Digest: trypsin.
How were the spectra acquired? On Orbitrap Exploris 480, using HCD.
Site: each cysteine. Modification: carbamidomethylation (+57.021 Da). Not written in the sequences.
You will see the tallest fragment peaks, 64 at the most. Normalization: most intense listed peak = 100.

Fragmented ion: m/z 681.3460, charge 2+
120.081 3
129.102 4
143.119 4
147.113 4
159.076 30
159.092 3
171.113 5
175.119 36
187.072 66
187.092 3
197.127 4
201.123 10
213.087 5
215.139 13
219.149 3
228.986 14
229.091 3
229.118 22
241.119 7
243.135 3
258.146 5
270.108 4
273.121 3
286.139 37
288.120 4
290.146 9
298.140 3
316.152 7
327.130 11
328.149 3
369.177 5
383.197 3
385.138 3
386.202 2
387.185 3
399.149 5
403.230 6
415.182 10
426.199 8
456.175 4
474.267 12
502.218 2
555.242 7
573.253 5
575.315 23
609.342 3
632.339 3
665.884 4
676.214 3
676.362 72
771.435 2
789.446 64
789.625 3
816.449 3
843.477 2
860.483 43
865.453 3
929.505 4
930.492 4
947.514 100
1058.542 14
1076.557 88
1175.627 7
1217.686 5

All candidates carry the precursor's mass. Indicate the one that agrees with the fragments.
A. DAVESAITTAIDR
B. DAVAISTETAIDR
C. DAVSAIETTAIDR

DAVESAITTAIDR (A).

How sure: 99%
Matched peaks:
  143.119 internal-AV-CO
  159.076 a_2
  171.113 internal-AV
  175.119 y_1
  187.072 b_2
  197.127 internal-IT-H2O
  201.123 internal-VE-CO
  215.139 internal-IT
  229.118 internal-VE
  258.146 a_3
  270.108 internal-ESA-H2O
  273.121 y_2-NH3
  286.139 b_3
  288.120 internal-ESA
  290.146 y_2
  298.140 internal-VES-H2O
  316.152 internal-VES
  386.202 y_3-NH3
  387.185 a_4
  403.230 y_3
  415.182 b_4
  474.267 y_4
  502.218 b_5
  555.242 b_6-H2O
  573.253 b_6
  575.315 y_5
  676.362 y_6
  771.435 y_7-H2O
  789.446 y_7
  860.483 y_8
  929.505 y_9-H2O
  930.492 y_9-NH3
  947.514 y_9
  1058.542 y_10-H2O
  1076.557 y_10
  1175.627 y_11